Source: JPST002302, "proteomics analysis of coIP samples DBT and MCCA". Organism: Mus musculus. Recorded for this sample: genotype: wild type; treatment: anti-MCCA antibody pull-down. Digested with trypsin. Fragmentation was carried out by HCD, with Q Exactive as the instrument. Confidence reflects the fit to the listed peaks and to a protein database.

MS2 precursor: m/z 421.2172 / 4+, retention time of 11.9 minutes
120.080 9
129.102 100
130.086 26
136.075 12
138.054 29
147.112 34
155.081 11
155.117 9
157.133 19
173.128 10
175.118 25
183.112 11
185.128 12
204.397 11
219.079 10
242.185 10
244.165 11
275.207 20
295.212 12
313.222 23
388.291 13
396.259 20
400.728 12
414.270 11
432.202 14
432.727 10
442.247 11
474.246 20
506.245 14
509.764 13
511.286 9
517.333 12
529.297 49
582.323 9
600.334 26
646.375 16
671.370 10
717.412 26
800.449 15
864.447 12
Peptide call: KAITDAAM[+15.9949]M[+15.9949]AEELKK, probability 99%
Modifications: oxidation on M8 and oxidation on M9 | Elemental formula: C70H124N18O25S2 | Error: -1.8 ppm | Intensity explained: 77% | Measured neutral mass: 1680.840 Da
Peak assignments: 129.102 = y1-H2O | 130.086 = y1-NH3 | 147.112 = y1 | 157.133 = internal-AI-CO | 183.112 = b2-NH3 | 185.128 = internal-AI | 219.079 = internal-AM[+15.9949] | 242.185 = internal-LK | 275.207 = y2 | 295.212 = b3-H2O | 313.222 = b3 | 388.291 = y3 | 396.259 = b4-H2O | 400.728 = y7-CH4SO(2+) | 414.270 = b4 | 432.727 = y7(2+) | 474.246 = y8-CH4SO(2+) | 506.245 = y8(2+) | 511.286 = b5-H2O | 517.333 = y4 | 529.297 = b5 | 582.323 = b6-H2O | 600.334 = b6 | 646.375 = y5 | 671.370 = b7 | 717.412 = y6 | 800.449 = y7-CH4SO | 864.447 = y7